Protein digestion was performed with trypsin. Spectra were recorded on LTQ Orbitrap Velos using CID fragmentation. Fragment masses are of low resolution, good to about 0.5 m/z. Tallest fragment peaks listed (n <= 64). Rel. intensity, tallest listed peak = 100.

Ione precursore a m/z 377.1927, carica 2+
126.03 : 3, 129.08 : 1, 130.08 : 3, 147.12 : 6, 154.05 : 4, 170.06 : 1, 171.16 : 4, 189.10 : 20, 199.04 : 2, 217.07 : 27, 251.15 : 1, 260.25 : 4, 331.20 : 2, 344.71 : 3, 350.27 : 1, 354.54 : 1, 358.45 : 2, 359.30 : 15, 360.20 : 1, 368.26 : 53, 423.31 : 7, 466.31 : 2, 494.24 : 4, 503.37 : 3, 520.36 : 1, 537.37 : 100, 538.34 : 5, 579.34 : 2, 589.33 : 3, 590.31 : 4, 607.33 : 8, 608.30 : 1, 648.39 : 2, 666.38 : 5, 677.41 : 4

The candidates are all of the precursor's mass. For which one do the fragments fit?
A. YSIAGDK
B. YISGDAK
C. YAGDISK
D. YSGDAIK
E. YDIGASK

The answer is D, YSGDAIK.

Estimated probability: 99%
Annotation: p-H2O++ = 368.26, b6 = 607.33, b4 = 423.31, y1 = 147.12, y2 = 260.25, y6 = 590.31, b5 = 494.24, y5 = 503.37, b6-H2O = 589.33, y1-NH3 = 130.08, a6 = 579.34, y3 = 331.20, b2 = 251.15, b6 isotope = 608.30